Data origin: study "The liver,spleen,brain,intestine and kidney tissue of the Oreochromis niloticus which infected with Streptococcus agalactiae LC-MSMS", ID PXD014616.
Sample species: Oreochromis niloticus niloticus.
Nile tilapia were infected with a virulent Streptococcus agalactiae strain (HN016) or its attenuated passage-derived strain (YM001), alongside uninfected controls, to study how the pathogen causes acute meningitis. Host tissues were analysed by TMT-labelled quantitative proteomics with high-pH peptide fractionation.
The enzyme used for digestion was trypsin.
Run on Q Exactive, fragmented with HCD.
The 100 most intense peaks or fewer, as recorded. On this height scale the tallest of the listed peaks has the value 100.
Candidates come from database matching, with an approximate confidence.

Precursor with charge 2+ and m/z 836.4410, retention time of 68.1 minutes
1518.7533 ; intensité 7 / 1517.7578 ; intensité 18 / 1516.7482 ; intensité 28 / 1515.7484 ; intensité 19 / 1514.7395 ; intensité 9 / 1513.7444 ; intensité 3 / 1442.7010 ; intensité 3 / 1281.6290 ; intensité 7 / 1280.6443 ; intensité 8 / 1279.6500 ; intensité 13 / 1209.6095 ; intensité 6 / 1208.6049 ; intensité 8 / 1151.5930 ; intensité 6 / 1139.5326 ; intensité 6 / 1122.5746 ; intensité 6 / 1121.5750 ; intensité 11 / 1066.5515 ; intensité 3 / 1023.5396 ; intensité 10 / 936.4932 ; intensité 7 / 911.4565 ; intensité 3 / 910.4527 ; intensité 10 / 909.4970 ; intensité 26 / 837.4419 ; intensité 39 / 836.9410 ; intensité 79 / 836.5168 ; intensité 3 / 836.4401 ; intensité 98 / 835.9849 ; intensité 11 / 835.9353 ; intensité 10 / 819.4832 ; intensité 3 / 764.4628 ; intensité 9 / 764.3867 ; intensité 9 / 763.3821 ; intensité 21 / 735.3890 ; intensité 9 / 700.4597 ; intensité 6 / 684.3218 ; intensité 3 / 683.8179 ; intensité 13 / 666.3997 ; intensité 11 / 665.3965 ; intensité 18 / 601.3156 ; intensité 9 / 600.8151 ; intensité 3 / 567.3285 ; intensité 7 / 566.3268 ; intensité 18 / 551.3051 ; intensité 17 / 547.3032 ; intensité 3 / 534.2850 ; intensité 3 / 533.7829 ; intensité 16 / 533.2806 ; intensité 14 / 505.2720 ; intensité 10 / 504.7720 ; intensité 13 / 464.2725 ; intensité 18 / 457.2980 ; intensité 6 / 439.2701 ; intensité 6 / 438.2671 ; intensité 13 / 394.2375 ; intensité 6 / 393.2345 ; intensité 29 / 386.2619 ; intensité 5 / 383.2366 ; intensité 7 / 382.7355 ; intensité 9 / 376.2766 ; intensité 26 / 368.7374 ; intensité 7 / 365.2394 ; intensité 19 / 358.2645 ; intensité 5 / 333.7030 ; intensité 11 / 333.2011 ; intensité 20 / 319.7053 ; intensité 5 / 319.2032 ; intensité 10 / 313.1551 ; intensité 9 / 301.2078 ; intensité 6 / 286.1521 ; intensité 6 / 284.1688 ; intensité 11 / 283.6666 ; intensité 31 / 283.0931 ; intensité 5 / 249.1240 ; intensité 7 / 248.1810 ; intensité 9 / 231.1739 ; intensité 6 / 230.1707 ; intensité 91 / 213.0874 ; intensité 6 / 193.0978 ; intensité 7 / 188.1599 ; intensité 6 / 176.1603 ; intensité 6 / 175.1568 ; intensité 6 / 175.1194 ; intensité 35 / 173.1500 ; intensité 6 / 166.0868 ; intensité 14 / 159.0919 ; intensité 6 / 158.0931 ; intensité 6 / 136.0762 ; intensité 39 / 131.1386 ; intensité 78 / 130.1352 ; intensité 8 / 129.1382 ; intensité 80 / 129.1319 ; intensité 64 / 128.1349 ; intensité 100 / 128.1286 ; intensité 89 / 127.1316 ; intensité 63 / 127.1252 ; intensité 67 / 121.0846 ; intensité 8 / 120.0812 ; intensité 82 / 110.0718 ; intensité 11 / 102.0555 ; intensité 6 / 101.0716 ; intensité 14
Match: (tmt)-YASPDFIQFAQR
Match confidence: very high
PTMs: a TMT 6/10/11-plex tag on the N-terminus | Precursor error: +3.3 ppm | Explained intensity: 69% | Bonds covered: 8 of 11 | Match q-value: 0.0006 | Source protein: Acetyl-coenzyme A synthetase (LOC100712210, A0A669D9B5) | Residues: 621-632 | Protein's organism: Oreochromis niloticus | Observed mass: 1670.867 Da
Peak identities:
y1: 175.1194
y7: 909.4970
y9: 1121.5750
y10: 1208.6049
y11: 1279.6500
b1: 393.2345
b2: 464.2725
b3: 551.3051
b5: 763.3821
b6: 910.4527
b7: 1023.5396
b8: 1151.5930
y1-NH3: 158.0931
y2-NH3: 286.1521
b9-NH3: 1281.6290
a1: 365.2394
a5: 735.3890
precursor++: 836.4401
immonium Q: 101.0716
immonium F: 120.0812
immonium Y: 136.0762
tag ion: 230.1707
reporter ion: 127.1252
reporter ion: 127.1316
reporter ion: 128.1286
reporter ion: 128.1349
reporter ion: 129.1319
reporter ion: 129.1382
reporter ion: 130.1352
reporter ion: 131.1386
immonium F M+1: 121.0846
tag ion M+1: 231.1739
b1 M+1: 394.2375
b5 M+1: 764.3867
precursor++ M+1: 836.9410
precursor++ M+2: 837.4419
b6 M+1: 911.4565
y9 M+1: 1122.5746
y10 M+1: 1209.6095
y11 M+1: 1280.6443